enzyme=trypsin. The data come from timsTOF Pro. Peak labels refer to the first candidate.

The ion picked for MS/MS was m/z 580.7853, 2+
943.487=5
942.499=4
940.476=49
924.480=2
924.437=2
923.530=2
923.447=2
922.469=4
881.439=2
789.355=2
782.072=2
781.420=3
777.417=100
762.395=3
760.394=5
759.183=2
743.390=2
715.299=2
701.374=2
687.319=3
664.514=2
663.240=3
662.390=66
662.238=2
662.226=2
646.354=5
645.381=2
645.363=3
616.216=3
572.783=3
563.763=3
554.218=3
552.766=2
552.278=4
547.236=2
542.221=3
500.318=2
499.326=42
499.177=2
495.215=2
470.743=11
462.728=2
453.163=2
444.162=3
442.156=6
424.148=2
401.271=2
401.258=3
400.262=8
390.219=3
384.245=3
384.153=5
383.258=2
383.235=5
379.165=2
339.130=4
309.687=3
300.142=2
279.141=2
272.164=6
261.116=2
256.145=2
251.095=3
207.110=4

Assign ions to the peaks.
| m/z | ion |
|---|---|
| 400.262 | y(3) |
| 499.326 | y(4) |
| 662.390 | y(5) |
| 777.417 | y(6) |
| 940.476 | y(7) |
| 470.743 | y(7)(2+) |
| 552.278 | y(8)(2+) |
| 384.153 | b(3) |
| 499.177 | b(4) |
| 662.238 | b(5) |
| 383.235 | y(3)-NH3 |
| 645.363 | y(5)-NH3 |
| 760.394 | y(6)-NH3 |
| 922.469 | y(7)-H2O |
| 923.447 | y(7)-NH3 |
| 442.156 | YYD internal |

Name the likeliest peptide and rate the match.
GYYDYVKPR
Confidence: 99%
Competing matches: nothing close

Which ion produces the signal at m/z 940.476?
The m/z 940.476 peak is y(7), meaning the last 7 residues (YDYVKPR), charge 1+.

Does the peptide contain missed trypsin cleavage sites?
No site was missed.